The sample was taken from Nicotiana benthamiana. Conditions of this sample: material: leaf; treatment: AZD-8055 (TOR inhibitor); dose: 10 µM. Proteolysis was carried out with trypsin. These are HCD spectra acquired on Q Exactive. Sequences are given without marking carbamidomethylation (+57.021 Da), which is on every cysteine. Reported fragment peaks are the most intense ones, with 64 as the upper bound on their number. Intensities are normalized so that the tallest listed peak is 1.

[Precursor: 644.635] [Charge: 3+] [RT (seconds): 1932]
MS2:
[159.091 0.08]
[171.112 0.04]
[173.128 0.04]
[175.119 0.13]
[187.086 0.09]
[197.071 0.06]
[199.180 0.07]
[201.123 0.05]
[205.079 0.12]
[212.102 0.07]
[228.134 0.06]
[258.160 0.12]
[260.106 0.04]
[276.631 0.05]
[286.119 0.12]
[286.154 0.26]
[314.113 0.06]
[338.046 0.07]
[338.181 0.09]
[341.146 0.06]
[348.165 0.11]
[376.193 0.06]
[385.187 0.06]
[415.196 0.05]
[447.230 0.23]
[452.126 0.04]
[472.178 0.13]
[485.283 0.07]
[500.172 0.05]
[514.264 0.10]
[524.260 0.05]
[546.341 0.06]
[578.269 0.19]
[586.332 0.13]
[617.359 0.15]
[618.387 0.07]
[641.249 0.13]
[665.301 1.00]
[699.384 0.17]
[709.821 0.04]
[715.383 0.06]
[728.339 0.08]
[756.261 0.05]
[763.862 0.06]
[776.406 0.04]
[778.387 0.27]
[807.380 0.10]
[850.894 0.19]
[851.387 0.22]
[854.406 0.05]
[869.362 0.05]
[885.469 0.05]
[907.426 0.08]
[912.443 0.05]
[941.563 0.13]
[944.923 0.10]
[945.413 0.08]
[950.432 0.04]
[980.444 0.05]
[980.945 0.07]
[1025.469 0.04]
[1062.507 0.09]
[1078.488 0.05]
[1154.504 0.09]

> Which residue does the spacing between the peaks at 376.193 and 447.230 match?
The two peaks differ by 71.037; this matches alanine (A), residue mass 71.037.

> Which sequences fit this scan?
VWLDPNEGNEISMANSR (confident, 99%)

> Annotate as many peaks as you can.
- y1, 175.119
- y3, 376.193
- y4, 447.230
- y5, 578.269
- y6, 665.301
- y7, 778.387
- y8, 907.426
- y10, 1078.488
- y13^2, 709.821
- b2, 286.154
- b4, 514.264
- b7, 854.406
- b9, 1025.469
- b10, 1154.504
- a2, 258.160
- IS-28 internal, 173.128
- IS internal, 201.123
- PN internal, 212.102
- PNE internal, 341.146
- WLD internal, 415.196
- PNEGNE internal, 641.249
- Imm-W, 159.091

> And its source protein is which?
Ribosomal protein L19 (LOC104224431, A0A1U7WJF7, Nicotiana sylvestris), residues 22 to 38; the same sequence is also encoded elsewhere (other genes: 5).

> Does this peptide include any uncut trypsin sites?
No missed cleavages.